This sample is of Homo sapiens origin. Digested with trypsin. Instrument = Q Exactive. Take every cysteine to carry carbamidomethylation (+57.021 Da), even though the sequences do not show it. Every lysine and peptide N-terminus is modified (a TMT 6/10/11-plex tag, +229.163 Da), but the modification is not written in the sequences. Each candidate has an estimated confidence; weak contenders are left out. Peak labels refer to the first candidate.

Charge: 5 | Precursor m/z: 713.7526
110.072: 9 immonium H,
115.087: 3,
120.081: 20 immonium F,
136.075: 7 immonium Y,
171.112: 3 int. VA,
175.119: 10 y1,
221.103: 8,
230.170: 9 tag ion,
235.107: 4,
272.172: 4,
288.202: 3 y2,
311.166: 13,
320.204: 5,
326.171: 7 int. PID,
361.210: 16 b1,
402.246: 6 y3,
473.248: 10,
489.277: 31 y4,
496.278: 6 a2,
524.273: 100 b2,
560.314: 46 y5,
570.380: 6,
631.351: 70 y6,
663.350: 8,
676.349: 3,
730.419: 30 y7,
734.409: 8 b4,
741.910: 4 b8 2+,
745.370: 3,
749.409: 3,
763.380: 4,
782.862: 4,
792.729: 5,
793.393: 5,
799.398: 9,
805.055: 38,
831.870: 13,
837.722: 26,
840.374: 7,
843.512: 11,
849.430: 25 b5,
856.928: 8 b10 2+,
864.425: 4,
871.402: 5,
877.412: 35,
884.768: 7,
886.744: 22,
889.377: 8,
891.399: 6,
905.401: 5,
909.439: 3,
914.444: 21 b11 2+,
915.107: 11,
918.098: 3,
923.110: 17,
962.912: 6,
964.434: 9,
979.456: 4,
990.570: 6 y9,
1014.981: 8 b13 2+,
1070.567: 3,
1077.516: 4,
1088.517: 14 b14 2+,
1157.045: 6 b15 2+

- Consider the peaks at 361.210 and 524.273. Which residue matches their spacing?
  A difference of 163.063 is observed; it matches tyrosine (Y), residue mass 163.063.

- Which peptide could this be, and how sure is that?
  MYPIDFEKDDDSNFHM[Oxidation]DFIVAASNLR (0.99)